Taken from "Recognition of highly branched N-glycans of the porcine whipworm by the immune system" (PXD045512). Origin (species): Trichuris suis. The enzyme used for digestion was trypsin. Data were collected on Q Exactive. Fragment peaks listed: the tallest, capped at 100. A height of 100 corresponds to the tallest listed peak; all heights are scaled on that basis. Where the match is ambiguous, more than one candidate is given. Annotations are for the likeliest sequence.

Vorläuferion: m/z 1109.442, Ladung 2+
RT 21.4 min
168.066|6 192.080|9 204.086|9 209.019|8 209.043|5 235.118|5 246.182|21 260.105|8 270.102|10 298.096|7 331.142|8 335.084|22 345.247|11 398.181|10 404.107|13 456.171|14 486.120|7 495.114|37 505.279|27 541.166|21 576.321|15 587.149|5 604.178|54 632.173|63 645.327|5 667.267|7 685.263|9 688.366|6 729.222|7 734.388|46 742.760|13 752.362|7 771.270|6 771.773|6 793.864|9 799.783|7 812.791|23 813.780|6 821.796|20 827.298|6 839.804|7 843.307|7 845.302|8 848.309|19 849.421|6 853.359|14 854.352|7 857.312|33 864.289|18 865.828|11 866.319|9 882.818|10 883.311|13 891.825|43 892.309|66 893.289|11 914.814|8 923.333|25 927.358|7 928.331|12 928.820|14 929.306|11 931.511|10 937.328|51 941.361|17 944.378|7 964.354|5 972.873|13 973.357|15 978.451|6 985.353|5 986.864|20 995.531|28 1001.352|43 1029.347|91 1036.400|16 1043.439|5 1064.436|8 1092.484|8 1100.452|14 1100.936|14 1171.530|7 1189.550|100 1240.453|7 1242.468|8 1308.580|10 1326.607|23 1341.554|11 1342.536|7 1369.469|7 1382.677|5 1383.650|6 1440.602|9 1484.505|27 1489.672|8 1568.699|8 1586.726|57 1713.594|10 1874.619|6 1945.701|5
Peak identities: y2 at 246.18, y3 at 345.25, y4 at 505.28, y5 at 576.32, y7 at 734.39, y8 at 849.42, y9 at 978.45, y10 at 1092.48, y11 at 1189.55, y12 at 1326.61, y13 at 1489.67, y14 at 1586.73, y14^2+ at 793.86, b2 at 335.08, b3 at 495.11, b4 at 632.17, b5 at 729.22, b7 at 1029.35, b9 at 1240.45, b10 at 1369.47, b11 at 1484.51, b11^2+ at 742.76, b12^2+ at 771.27, b13^2+ at 821.80, b14^2+ at 857.31, b15^2+ at 937.33, b16^2+ at 986.86, b17^2+ at 1036.40, y11-H2O at 1171.53, y14-H2O at 1568.70, b13-H2O^2+ at 812.79, b14-H2O^2+ at 848.31, b15-H2O^2+ at 928.33, b15-NH3^2+ at 928.82, a4 at 604.18, a7 at 1001.35, precursor-H2O^2+ at 1100.45, precursor-NH3^2+ at 1100.94, int HP at 235.12, int C[Carbamidomethyl]V at 260.11, int C[Carbamidomethyl]H-CO at 270.10, int C[Carbamidomethyl]H at 298.10, int AC[Carbamidomethyl]V at 331.14, int HPY at 398.18, int PNED at 456.17, b12^2+ isotope at 771.77
Possible peptides:
#1 C[Propionamide]C[Carbamidomethyl]C[Carbamidomethyl]HPYHPNEDGTAC[Carbamidomethyl]VVK	fairly high
Modifications: propionamide on C1, carbamidomethylation on C2, carbamidomethylation on C3 and carbamidomethylation on C15 | Elemental formula: C90H136N28O30S4 | Theoretical neutral mass: 2216.8860 Da | Explained intensity: 63% | Cleavages seen: 16 of 17 | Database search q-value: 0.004 | Neutral mass: 2216.869 Da | Stretches of unproven order: C1-C2